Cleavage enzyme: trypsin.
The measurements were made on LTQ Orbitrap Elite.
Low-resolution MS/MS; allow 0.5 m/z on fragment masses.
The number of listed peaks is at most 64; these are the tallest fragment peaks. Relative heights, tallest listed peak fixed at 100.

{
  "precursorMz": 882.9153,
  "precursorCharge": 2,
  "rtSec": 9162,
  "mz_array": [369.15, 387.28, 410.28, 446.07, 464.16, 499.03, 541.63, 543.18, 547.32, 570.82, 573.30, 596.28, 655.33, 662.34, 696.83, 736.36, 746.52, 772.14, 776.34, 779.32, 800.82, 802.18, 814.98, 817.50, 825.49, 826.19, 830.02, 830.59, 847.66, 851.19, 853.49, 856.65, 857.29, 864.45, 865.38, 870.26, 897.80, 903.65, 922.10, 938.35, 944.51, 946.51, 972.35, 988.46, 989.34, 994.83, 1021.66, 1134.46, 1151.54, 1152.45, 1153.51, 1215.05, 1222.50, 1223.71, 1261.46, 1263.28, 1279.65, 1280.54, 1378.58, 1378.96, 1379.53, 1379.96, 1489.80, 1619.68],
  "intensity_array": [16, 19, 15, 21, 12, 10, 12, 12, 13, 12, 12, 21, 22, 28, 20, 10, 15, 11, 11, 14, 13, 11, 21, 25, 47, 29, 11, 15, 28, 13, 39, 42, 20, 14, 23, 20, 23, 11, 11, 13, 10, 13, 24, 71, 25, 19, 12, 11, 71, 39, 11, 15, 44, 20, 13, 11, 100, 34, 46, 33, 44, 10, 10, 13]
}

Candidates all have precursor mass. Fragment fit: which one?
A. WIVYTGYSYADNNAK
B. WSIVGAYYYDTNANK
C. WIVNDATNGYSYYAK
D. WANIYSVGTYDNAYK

Candidate B: WSIVGAYYYDTNANK. Matched b and y ions stand at 1 for A, 12 for B, 3 for C and 1 for D.

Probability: 0.99
Assignments:
b3-H2O	369.15
b3	387.28
y4	446.07
b5	543.18
y5	547.32
b6-H2O	596.28
y6	662.34
y13^2+	746.52
y7	825.49
y8	988.46
y8 M+1	989.34
y9-NH3	1134.46
y9	1151.54
y9 M+1	1152.45
y10	1222.50
y11	1279.65
y11 M+1	1280.54
y12	1378.58